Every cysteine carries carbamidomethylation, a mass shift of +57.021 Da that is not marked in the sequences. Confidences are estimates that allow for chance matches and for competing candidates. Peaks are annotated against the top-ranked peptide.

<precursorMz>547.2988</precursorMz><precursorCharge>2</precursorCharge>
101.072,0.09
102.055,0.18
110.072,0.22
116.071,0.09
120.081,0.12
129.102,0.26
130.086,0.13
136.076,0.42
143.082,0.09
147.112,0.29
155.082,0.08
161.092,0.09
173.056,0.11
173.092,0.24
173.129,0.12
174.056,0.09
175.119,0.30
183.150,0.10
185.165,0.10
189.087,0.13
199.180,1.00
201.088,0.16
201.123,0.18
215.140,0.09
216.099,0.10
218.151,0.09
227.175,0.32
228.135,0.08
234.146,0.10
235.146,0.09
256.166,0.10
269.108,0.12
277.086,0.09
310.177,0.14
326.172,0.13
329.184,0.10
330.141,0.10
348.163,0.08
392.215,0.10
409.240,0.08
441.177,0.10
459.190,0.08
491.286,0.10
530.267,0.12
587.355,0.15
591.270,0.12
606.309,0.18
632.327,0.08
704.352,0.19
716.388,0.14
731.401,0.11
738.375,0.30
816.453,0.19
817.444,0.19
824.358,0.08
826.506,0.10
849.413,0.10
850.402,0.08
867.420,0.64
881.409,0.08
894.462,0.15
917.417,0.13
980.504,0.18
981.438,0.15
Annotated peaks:
- y1 +K, 147.11
- y2 +Y, 310.18
- y3 +V, 409.24
- y5^2+ +NQ, 326.17
- y6 +S, 738.38
- y7 +E, 867.42
- y8 +L, 980.50
- b2 +LL, 227.18
- y1-H2O, 129.10
- y1-NH3, 130.09
- y3-NH3, 392.22
- y7-H2O, 849.41
- y7-NH3, 850.40
- a2, 199.18
- SNQ internal, 330.14
- immonium Q, 101.07
- immonium E, 102.06
- immonium Y, 136.08
Match: LLESNQVYK
Assignment confidence: 0.99
Chemical formula: C49H80N12O16; Precursor mass error: +1.4 ppm; Intensity explained: 44%; Cleavages seen: 7 of 8; Precursor neutral mass: 1092.583 Da

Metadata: Protein cleavage by trypsin. Fragmentation by HCD.